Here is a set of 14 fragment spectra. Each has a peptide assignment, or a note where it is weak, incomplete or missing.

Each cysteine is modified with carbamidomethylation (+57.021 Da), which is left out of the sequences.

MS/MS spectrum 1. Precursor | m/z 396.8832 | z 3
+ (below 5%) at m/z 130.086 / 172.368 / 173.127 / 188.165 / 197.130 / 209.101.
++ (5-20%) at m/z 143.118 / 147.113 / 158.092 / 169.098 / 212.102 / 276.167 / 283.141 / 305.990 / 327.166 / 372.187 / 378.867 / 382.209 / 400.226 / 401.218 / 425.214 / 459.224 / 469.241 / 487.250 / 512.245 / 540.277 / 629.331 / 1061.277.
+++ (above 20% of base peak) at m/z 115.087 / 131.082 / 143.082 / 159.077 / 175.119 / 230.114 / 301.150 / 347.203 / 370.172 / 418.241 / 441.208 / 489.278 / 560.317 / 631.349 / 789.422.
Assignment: SAAAVSAAAAAATR (near certain)
Formula: C48H85N17O18
Protein's organism: Homo sapiens
Fragment ions: 115.087 -> int AA-CO, 131.082 -> a2, 143.082 -> int AA, 158.092 -> y1-NH3, 159.077 -> b2, 175.119 -> y1, 212.102 -> b3-H2O, 230.114 -> b3, 276.167 -> y2, 283.141 -> b4-H2O, 301.150 -> b4, 347.203 -> y3, 382.209 -> b5-H2O, 401.218 -> y4-NH3, 418.241 -> y4, 469.241 -> b6-H2O, 487.250 -> b6, 489.278 -> y5, 540.277 -> b7-H2O, 560.317 -> y6, 629.331 -> b8, 631.349 -> y7, 789.422 -> y9

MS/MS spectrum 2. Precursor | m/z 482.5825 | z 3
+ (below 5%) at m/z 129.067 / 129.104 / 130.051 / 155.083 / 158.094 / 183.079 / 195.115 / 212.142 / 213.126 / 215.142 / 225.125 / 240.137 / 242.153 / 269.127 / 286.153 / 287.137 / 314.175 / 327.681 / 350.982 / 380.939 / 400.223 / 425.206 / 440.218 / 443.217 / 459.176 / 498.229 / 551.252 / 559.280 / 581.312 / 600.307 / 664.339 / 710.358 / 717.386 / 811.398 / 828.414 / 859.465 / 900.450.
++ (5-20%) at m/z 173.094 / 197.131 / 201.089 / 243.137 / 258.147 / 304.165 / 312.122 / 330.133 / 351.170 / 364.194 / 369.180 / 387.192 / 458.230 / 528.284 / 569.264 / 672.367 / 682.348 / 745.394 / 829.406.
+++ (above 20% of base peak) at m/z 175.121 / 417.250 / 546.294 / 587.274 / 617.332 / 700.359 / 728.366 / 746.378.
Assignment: KEEAEIQAELER at M+1 (very likely)
Formula: C60H101N17O24
Fragment ions: 158.094 -> y1-NH3, 173.094 -> int EA-CO, 175.121 -> y1, 183.079 -> int EA-H2O, 201.089 -> int EA, 215.142 -> int EI-CO, 225.125 -> int EI-H2O, 240.137 -> b2-H2O, 242.153 -> int IQ, 243.137 -> int EI, 258.147 -> b2, 286.153 -> y2-H2O, 287.137 -> y2-NH3, 304.165 -> y2, 312.122 -> int EEA-H2O, 314.175 -> int AEI, 330.133 -> int EEA, 364.194 -> y6-H2O++, 369.180 -> b3-H2O, 387.192 -> b3, 400.223 -> y3-NH3, 417.250 -> y3, 440.218 -> b4-H2O, 443.217 -> int EAEI, 458.230 -> b4, 459.176 -> int EEAE, 528.284 -> y4-H2O, 546.294 -> y4, 559.280 -> a5, 569.264 -> b5-H2O, 587.274 -> b5, 600.307 -> y5-NH3, 617.332 -> y5, 672.367 -> a6, 682.348 -> b6-H2O, 700.359 -> b6, 728.366 -> y6-NH3, 745.394 -> y6, 811.398 -> b7-NH3, 828.414 -> b7

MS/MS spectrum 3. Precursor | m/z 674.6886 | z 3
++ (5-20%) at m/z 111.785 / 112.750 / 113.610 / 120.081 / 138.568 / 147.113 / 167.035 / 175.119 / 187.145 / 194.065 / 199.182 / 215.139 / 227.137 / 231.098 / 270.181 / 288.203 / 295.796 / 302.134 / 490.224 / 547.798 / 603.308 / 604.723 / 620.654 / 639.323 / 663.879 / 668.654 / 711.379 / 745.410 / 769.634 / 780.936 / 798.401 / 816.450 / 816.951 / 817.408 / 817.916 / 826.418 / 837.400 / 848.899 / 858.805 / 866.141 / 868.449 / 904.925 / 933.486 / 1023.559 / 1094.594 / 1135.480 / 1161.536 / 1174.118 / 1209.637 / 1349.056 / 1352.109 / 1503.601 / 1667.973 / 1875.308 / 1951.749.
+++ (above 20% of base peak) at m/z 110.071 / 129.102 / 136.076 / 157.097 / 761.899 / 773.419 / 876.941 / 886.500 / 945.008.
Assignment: [Carbamyl]-ILTEAEIDAHLVALAERD (near certain)
Formula: C87H144N24O31
Protein's organism: Homo sapiens
Fragment ions: 110.071 -> immonium H, 129.102 -> a1, 157.097 -> b1, 187.145 -> int LT-CO, 215.139 -> int LT, 231.098 -> int TE, 270.181 -> b2, 302.134 -> int TEA, 490.224 -> y4, 547.798 -> y10++, 603.308 -> y5, 761.899 -> y14++, 773.419 -> y7, 817.408 -> y15-H2O++, 817.916 -> y15-H2O++ iso1, 826.418 -> y15++, 876.941 -> y16++, 886.500 -> y8, 933.486 -> y17++, 945.008 -> b17++, 1023.559 -> y9, 1094.594 -> y10

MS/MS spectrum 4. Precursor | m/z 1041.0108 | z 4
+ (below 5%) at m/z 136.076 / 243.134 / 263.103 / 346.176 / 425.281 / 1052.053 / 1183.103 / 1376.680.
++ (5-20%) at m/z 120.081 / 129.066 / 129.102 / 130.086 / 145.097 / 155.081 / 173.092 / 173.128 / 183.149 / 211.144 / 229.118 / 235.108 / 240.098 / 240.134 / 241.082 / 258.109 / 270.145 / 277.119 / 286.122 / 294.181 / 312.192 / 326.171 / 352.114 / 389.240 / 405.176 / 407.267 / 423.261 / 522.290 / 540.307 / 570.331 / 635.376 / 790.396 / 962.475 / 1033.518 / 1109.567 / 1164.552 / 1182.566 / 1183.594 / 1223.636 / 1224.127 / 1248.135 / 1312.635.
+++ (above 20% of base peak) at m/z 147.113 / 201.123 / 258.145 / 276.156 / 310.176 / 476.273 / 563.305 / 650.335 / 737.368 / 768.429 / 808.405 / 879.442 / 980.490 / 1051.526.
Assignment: [Carbamyl]-TAEREIVRDIKEKLCYVALDFEQEMATAASSSSLEK (very likely)
Formula: C177H290N48O63S2
Fragment ions: 120.081 -> immonium F, 129.102 -> y1-H2O, 130.086 -> y1-NH3, 136.076 -> immonium Y, 145.097 -> int AT-CO, 147.113 -> y1, 155.081 -> int AT-H2O, 173.092 -> int AT, 173.128 -> int SL-CO, 201.123 -> int SL, 229.118 -> int DI, 235.108 -> int DF-CO, 240.098 -> int EQ-H2O, 243.134 -> int EI, 258.109 -> int EQ, 258.145 -> y2-H2O, 263.103 -> int DF, 276.156 -> y2, 277.119 -> int FE, 389.240 -> y3, 405.176 -> int FEQ, 476.273 -> y4, 563.305 -> y5, 650.335 -> y6, 737.368 -> y7, 790.396 -> y8-H2O, 808.405 -> y8, 879.442 -> y9, 962.475 -> y10-H2O, 980.490 -> y10, 1033.518 -> y11-H2O, 1051.526 -> y11, 1164.552 -> y12-H2O, 1182.566 -> y12, 1223.636 -> b20++

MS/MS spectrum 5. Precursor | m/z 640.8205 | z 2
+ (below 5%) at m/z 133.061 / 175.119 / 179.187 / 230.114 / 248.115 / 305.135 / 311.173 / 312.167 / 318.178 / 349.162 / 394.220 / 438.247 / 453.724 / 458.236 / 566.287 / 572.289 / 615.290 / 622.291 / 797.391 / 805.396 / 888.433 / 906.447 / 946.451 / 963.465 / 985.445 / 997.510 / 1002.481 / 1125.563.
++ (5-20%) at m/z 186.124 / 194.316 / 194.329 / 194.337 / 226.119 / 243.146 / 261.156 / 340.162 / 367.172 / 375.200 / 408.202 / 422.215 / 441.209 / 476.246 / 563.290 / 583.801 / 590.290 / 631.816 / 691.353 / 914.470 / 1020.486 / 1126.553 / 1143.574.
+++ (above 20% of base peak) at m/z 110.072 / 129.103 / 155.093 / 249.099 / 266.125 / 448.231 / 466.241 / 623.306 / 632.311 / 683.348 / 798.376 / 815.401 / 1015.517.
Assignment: HQTVPQNTGGKN (near certain)
Formula: C52H85N19O19
Protein's organism: Homo sapiens
Fragment ions: 110.072 -> immonium H, 133.061 -> y1, 186.124 -> int GK, 226.119 -> int PQ, 230.114 -> int QT, 243.146 -> y2-H2O, 248.115 -> b2-H2O, 249.099 -> b2-NH3, 261.156 -> y2, 266.125 -> b2, 318.178 -> y3, 340.162 -> int PQN, 349.162 -> b3-H2O, 367.172 -> b3, 375.200 -> y4, 408.202 -> y8++, 438.247 -> a4, 441.209 -> int PQNT, 448.231 -> b4-H2O, 453.724 -> b8++, 458.236 -> y5-H2O, 466.241 -> b4, 476.246 -> y5, 563.290 -> b5, 566.287 -> b11-NH3++, 572.289 -> y11++, 590.290 -> y6, 631.816 -> precursor-H2O++, 632.311 -> precursor-NH3++, 691.353 -> b6, 797.391 -> y8-H2O, 798.376 -> y8-NH3, 805.396 -> b7, 815.401 -> y8, 888.433 -> b8-H2O, 906.447 -> b8, 914.470 -> y9, 963.465 -> b9, 997.510 -> y10-H2O, 1002.481 -> b10-H2O, 1015.517 -> y10, 1020.486 -> b10, 1125.563 -> y11-H2O, 1126.553 -> y11-NH3, 1143.574 -> y11

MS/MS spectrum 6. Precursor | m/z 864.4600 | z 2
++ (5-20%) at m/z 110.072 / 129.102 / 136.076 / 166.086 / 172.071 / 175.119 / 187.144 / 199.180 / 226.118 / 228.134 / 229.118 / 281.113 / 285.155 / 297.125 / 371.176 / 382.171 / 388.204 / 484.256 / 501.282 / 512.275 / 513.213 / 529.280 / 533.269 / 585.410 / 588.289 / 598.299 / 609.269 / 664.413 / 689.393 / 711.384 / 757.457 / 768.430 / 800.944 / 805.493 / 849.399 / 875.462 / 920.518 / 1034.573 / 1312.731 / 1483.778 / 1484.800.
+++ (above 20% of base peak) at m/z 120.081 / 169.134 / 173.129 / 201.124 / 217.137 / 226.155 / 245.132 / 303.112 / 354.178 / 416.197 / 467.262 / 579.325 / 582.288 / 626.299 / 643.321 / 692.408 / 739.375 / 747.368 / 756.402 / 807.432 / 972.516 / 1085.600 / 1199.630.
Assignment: IMGNLNLPKPQQIDF (near certain)
Formula: C78H126N20O22S
Protein's organism: Homo sapiens
Fragment ions: 120.081 -> immonium F, 166.086 -> y1, 172.071 -> int GN, 201.124 -> int ID-CO, 217.137 -> a2, 226.118 -> int PQ, 226.155 -> int PK, 228.134 -> int NL, 229.118 -> int ID, 245.132 -> b2, 281.113 -> y2, 285.155 -> int GNL, 303.112 -> int MGN, 354.178 -> int PQQ, 388.204 -> a4, 416.197 -> b4, 467.262 -> int PQQI, 501.282 -> a5, 529.280 -> b5, 579.325 -> int PKPQQ, 582.288 -> int PQQID, 626.299 -> b6-NH3, 643.321 -> b6, 692.408 -> int PKPQQI, 739.375 -> b7-NH3, 747.368 -> y6, 756.402 -> b7, 875.462 -> y7, 972.516 -> y8, 1085.600 -> y9, 1312.731 -> y11, 1483.778 -> y13

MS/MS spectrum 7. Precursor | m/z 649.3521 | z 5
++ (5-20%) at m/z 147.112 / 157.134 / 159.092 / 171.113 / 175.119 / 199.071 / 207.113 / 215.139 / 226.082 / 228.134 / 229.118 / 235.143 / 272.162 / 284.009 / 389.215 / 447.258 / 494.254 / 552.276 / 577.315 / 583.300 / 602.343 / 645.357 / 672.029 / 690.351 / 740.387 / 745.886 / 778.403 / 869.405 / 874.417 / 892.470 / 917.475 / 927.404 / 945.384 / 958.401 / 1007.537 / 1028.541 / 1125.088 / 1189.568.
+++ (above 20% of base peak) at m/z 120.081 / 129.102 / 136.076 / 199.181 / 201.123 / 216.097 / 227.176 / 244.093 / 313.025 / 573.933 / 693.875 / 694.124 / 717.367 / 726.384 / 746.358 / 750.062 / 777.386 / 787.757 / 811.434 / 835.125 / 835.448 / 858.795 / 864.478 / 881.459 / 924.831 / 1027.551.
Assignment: IINEPTAAAIAYGLDRRGAGERNVLIFDLGG (toss-up)
Fragment ions: 120.081 -> immonium F, 136.076 -> immonium Y, 199.181 -> a2, 227.176 -> b2, 228.134 -> y3-H2O, 577.315 -> y16+++, 645.357 -> y12++, 811.434 -> precursor++++, 835.448 -> b16++, 881.459 -> b9, 1125.088 -> y21++

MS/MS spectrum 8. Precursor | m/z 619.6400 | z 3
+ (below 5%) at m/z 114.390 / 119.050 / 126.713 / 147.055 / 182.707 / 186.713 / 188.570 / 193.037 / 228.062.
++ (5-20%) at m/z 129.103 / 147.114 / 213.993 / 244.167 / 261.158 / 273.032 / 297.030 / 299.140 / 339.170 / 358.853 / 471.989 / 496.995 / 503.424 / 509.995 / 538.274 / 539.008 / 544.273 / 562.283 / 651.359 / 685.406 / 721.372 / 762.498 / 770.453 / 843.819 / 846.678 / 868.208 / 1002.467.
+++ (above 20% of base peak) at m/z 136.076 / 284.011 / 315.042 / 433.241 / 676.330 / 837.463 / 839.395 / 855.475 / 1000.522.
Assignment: [Carbamyl]-QLDRISVYYNEATGGK (very likely)
Formula: C80H125N23O28
Protein's organism: Homo sapiens
Fragment ions: 129.103 -> y1-H2O, 136.076 -> immonium Y, 147.114 -> y1, 261.158 -> y3, 433.241 -> y5, 538.274 -> b4-H2O, 544.273 -> y6-H2O, 562.283 -> y6, 651.359 -> b5-H2O, 676.330 -> y7, 837.463 -> b7-H2O, 839.395 -> y8, 855.475 -> b7, 1000.522 -> b8-H2O, 1002.467 -> y9

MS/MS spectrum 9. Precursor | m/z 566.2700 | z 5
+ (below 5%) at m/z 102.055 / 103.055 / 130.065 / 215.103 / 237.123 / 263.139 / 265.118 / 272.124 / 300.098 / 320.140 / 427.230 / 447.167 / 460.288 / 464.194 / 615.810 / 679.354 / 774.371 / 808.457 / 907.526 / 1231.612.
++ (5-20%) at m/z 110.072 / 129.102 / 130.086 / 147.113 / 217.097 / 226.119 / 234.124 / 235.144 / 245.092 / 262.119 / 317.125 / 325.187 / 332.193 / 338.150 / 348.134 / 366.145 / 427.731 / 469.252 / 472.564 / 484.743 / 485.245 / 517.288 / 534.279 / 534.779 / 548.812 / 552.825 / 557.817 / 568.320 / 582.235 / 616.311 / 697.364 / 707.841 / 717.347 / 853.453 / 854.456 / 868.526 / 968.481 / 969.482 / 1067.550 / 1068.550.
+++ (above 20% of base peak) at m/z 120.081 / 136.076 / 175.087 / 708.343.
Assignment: DVSHEDPEVQFKWYVDGVEVHNAK (very likely)
Formula: C127H183N33O41
Protein's organism: Homo sapiens
Fragment ions: 102.055 -> immonium E, 110.072 -> immonium H, 120.081 -> immonium F, 129.102 -> y1-H2O, 130.086 -> y1-NH3, 136.076 -> immonium Y, 147.113 -> y1, 215.103 -> b2, 235.144 -> int YV-CO, 263.139 -> int YV, 272.124 -> int VDG, 332.193 -> y3, 427.230 -> y8++, 469.252 -> y4, 484.743 -> y9++, 534.279 -> y10++, 568.320 -> y5, 615.810 -> y11++, 679.354 -> y6-H2O, 697.364 -> y6, 853.453 -> y8, 854.456 -> y8 iso1, 968.481 -> y9, 1067.550 -> y10

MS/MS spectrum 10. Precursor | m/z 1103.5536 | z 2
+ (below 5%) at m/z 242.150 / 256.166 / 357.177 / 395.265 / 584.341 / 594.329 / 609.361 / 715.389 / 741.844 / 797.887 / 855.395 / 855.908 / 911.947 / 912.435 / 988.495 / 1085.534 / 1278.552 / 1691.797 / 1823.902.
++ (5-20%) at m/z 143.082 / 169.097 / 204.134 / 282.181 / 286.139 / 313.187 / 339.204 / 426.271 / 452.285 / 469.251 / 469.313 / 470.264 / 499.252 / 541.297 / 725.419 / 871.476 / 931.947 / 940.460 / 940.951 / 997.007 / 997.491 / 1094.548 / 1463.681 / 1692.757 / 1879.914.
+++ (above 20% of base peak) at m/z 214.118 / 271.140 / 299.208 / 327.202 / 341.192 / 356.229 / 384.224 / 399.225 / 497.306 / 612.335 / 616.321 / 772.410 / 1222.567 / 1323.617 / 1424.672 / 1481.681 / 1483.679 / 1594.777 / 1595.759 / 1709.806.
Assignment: GAVVGIDLGTTNSCVAVMEGKQ (very likely)
Formula: C91H156N26O33S2
Protein's organism: Homo sapiens
Fragment ions: 256.166 -> int VVG, 299.208 -> a4, 327.202 -> b4, 384.224 -> b5, 399.225 -> int GIDL, 497.306 -> b6, 584.341 -> a7, 594.329 -> b7-H2O, 612.335 -> b7, 725.419 -> b8, 797.887 -> y15++, 855.395 -> y16++, 911.947 -> y17++, 931.947 -> y18-NH3++, 940.460 -> y18++, 1094.548 -> precursor-H2O++, 1222.567 -> y11, 1323.617 -> y12, 1424.672 -> y13, 1463.681 -> y14-H2O, 1481.681 -> y14, 1594.777 -> y15, 1691.797 -> y16-H2O, 1692.757 -> y16-NH3, 1709.806 -> y16, 1879.914 -> y18

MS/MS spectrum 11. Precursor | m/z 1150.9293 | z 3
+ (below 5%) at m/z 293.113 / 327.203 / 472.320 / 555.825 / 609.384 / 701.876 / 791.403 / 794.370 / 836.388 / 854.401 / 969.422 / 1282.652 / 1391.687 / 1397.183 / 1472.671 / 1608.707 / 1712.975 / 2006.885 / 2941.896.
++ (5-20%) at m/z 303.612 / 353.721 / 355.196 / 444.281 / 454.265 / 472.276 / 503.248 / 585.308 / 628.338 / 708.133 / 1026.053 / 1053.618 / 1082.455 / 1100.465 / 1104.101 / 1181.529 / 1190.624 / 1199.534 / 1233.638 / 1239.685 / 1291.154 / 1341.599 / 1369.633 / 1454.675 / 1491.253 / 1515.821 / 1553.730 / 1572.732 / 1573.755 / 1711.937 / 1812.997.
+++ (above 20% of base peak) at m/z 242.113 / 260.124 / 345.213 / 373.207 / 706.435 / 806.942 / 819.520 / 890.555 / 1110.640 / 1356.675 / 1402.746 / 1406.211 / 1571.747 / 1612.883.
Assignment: [Acetyl]-GRTTGIVMDSGDGVTHIVPIYEGYALPHAILR (very likely)
Formula: C154H244N42O46S
Protein's organism: Homo sapiens
Fragment ions: 242.113 -> int TTG-H2O, 260.124 -> int TTG, 293.113 -> int YE, 345.213 -> y6-NH3++, 353.721 -> y6++, 373.207 -> int TTGI, 472.320 -> y4, 503.248 -> int PIYE, 555.825 -> y10++, 609.384 -> y5, 628.338 -> b6, 701.876 -> y12++, 706.435 -> y6, 806.942 -> y14++, 819.520 -> y7, 890.555 -> y8, 1053.618 -> y9, 1110.640 -> y10, 1239.685 -> y11, 1402.746 -> y12, 1472.671 -> b15-NH3, 1515.821 -> y13, 1612.883 -> y14, 1711.937 -> y15

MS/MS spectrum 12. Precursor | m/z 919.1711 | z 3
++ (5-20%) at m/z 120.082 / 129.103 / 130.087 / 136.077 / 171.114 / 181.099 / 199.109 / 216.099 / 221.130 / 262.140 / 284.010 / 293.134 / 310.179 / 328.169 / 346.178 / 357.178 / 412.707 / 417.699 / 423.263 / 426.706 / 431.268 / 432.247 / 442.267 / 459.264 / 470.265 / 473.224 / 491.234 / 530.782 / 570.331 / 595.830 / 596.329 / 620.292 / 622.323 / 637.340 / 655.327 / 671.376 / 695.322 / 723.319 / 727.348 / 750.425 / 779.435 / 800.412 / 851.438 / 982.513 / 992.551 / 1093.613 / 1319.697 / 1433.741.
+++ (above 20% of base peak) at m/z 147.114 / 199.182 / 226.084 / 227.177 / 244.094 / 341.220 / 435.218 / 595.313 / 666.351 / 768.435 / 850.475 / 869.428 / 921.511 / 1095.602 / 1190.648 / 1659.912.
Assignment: AGQISGLN[Deamidated]VLRVINEPTAAALAYGLDK (toss-up) or AGQ[Deamidated]ISGLNVLRVINEPTAAALAYGLDK (long shot) or AGQISGLNVLRVINEPTAAALAYGLDK at M+1 (long shot)
Protein's organism: Homo sapiens
Fragment ions under the best match: 129.103 -> y1-H2O, 130.087 -> y1-NH3, 136.077 -> immonium Y, 147.114 -> y1, 262.140 -> y2, 357.178 -> int INE, 432.247 -> y4, 595.313 -> y5, 595.830 -> y12++, 666.351 -> y6, 779.435 -> y7, 850.475 -> y8, 921.511 -> y9, 992.551 -> y10, 1093.613 -> b11-NH3, 1190.648 -> y12, 1319.697 -> y13, 1433.741 -> y14

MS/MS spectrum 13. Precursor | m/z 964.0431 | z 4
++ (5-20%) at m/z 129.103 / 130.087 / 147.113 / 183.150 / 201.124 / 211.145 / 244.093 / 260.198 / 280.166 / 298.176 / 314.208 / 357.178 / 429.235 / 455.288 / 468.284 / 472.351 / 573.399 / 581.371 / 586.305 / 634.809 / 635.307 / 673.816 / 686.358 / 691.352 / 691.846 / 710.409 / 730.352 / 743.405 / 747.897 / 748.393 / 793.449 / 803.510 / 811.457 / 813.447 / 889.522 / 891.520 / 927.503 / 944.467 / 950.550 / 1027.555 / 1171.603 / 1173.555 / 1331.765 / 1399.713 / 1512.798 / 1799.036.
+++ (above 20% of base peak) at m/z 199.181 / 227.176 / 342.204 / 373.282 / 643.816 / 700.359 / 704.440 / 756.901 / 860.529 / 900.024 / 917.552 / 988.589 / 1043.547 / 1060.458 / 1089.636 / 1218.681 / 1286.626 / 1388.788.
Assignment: ILSGDKSENVQDLLLLDVTPLSLGIETAGGVMTVLIK at M+1 (very likely)
Formula: C171H295N41O56S
Protein's organism: Homo sapiens
Fragment ions: 129.103 -> y1-H2O, 130.087 -> y1-NH3, 147.113 -> y1, 183.150 -> int PL-CO, 199.181 -> a2, 201.124 -> int LS, 211.145 -> int PL, 227.176 -> b2, 244.093 -> int EN, 260.198 -> y2, 280.166 -> int VTP-H2O, 298.176 -> int VTP, 314.208 -> b3, 342.204 -> int DLL, 357.178 -> int QDL, 373.282 -> y3, 429.235 -> int LDVT, 455.288 -> int DLLL, 468.284 -> int PLSLG, 472.351 -> y4, 573.399 -> y5, 581.371 -> int PLSLGI, 586.305 -> b11++, 634.809 -> b12-H2O++, 635.307 -> b12-NH3++, 643.816 -> b12++, 691.352 -> b13-H2O++, 691.846 -> b13-NH3++, 700.359 -> b13++, 704.440 -> y6, 747.897 -> b14-H2O++, 748.393 -> b14-NH3++, 756.901 -> b14++, 803.510 -> y7, 813.447 -> b15++, 860.529 -> y8, 900.024 -> y18++, 917.552 -> y9, 927.503 -> b17++, 944.467 -> b9, 950.550 -> y19++, 988.589 -> y10, 1027.555 -> b19++, 1043.547 -> b10, 1089.636 -> y11, 1171.603 -> b11, 1218.681 -> y12, 1286.626 -> b12, 1331.765 -> y13, 1388.788 -> y14, 1399.713 -> b13, 1512.798 -> b14, 1799.036 -> y18

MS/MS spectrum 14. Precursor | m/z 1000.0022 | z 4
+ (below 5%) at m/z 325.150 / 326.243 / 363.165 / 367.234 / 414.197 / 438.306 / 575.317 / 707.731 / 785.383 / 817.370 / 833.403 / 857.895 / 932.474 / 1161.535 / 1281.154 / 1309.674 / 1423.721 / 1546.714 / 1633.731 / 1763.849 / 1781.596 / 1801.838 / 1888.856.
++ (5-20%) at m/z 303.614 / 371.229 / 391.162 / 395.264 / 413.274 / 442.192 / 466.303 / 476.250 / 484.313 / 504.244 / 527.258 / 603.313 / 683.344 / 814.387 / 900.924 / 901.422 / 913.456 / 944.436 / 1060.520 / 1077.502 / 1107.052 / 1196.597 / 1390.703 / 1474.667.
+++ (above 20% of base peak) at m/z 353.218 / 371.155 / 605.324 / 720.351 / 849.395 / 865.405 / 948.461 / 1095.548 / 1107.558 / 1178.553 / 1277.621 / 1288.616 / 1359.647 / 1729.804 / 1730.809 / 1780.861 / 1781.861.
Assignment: FTTMEKAGAHLQGGAKRVIISAPSADAPMFVMGVNHEK (very likely)
Formula: C175H282N50O51S3
Protein's organism: Homo sapiens
Fragment ions: 326.243 -> int VII, 371.155 -> int PSAD, 413.274 -> int VIIS, 442.192 -> int PSADA, 527.258 -> y4, 683.344 -> y6, 814.387 -> y7, 865.405 -> y16++, 900.924 -> y17++, 901.422 -> y17++ iso1, 913.456 -> y8, 944.436 -> y18++, 1060.520 -> y9, 1107.052 -> y21++, 1107.558 -> y21++ iso1, 1288.616 -> y11, 1359.647 -> y12, 1474.667 -> y13, 1729.804 -> y16, 1730.809 -> y16 iso1

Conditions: Species: Homo sapiens. Peptides were fragmented with HCD.